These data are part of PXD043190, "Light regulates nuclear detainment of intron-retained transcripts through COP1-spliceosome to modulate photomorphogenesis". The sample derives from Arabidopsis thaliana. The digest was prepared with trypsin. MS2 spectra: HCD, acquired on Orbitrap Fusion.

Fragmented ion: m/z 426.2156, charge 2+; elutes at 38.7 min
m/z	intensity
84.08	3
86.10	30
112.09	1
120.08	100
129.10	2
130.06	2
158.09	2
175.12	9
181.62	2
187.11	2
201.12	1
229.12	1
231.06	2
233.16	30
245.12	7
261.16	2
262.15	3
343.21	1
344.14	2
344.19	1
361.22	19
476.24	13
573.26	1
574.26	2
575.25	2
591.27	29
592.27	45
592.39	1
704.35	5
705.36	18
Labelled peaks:
86.10	immonium L/I
112.09	immonium R-NH3
120.08	immonium F
158.09	y1-NH3
175.12	y1
187.11	int(VS)
201.12	int(LD-CO)
229.12	int(LD)
231.06	int(DD)
233.16	a2
245.12	y2-NH3
261.16	b2
262.15	y2
343.21	y3-H2O
344.14	int(LDD)
344.19	y3-NH3
361.22	y3
476.24	y4
573.26	y5-H2O
591.27	y5
704.35	y6
Call: FLDDVSR
Match confidence: 99%
Modified residues: none
Formula: C37H58N10O13
Theoretical neutral mass: 850.4185 Da
Error: -2.2 ppm
Bond coverage: 6 of 6
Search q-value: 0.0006
Precursor neutral mass: 850.417 Da
Stretches of unproven order: none